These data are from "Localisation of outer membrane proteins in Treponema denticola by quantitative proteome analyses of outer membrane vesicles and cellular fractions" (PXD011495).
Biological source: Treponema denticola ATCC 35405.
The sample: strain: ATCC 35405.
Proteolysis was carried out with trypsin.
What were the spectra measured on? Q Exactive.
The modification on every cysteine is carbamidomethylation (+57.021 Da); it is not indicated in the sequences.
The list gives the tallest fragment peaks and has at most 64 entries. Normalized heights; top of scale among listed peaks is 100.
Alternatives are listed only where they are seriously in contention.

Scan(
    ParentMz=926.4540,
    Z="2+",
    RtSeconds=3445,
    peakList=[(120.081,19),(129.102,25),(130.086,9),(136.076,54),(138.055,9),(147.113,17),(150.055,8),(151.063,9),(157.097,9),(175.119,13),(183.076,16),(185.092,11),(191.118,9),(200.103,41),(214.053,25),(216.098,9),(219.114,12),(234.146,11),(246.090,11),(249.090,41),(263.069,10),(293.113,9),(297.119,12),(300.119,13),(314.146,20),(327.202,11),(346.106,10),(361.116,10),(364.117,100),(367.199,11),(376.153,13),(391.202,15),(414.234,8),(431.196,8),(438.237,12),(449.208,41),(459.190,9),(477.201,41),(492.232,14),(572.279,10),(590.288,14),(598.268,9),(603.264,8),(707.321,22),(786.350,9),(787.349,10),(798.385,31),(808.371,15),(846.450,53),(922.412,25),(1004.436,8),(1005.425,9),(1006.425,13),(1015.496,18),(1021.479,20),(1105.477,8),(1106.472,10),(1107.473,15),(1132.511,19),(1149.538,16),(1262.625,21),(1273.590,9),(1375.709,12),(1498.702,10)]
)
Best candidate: TM[Oxidation]DILIQVNTSQEESK
Confidence: 0.99
Chemical formula: C76H130N20O31S
Precursor error: +0.2 ppm
From protein: Pyridoxal phosphate homeostasis protein (TDE_2315, Q73KA4)
Position in protein: 149-164
Precursor neutral mass: 1850.893 Da
Residues whose order the peaks leave open: T1-M2, S11-Q12
Matched peaks:
- 129.102: y1-H2O
- 130.086: y1-NH3
- 147.113: y1
- 185.092: b2-CH4SO
- 234.146: y2
- 249.090: b2
- 300.119: b3-CH4SO
- 346.106: b3-H2O
- 364.117: b3
- 376.153: internal M[Oxidation]DI
- 449.208: a4
- 459.190: b4-H2O
- 477.201: b4
- 492.232: y4
- 572.279: b5-H2O
- 590.288: b5
- 603.264: y5-NH3
- 707.321: y6
- 808.371: y7
- 922.412: y8
- 1021.479: y9
- 1132.511: y10-NH3
- 1149.538: y10
- 1262.625: y11
- 1375.709: y12